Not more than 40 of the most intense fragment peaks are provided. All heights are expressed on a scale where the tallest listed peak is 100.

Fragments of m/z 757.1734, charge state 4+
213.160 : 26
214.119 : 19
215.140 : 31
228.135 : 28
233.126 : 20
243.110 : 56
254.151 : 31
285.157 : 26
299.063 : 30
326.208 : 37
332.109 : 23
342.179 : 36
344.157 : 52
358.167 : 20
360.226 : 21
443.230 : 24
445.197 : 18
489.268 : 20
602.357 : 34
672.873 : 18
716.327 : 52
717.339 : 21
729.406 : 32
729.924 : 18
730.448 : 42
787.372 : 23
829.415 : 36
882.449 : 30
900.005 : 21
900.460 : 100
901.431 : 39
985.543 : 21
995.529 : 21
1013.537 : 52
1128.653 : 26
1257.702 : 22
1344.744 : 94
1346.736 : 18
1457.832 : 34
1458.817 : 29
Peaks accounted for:
mz,ion
360.226,y3
489.268,y4
602.357,y5
730.448,y6
1128.653,y10
1257.702,y11
1344.744,y12
672.873,y12++
1457.832,y13
729.406,y13++
900.005,y17++
228.135,b2
716.327,b6
829.415,b7
900.460,b8
1013.537,b9
882.449,b8-H2O
995.529,b9-H2O
985.543,a9
213.160,int(VI)
214.119,int(NV)
215.140,int(LT)
243.110,int(GGQ)
285.157,int(GQV)
332.109,int(SED)
342.179,int(GGQV)
344.157,int(TGGQ)
445.197,int(ISED)
Peptide candidates:
1. (+27.99)-KAMLEDIAILTGGQVISEDLGIKLENVK, 0.85
2. anything else, 0.15
PTMs: formylation on the N-terminus; Elemental formula: C133H229N33O44S; Precursor mass error: +7.5 ppm; Bonds covered: 14 of 27; Protein: Chaperonin GroEL (groEL, A0A0K2G9S5); Residues: 285-312; Order not shown by the fragments: K1-A2, M3-D6, L10-T11, G12-V15, D19-I22, N26-K28

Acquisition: The analysed material came from Nitrospira moscoviensis. Proteins were cut into peptides with trypsin. Data acquired on Q Exactive.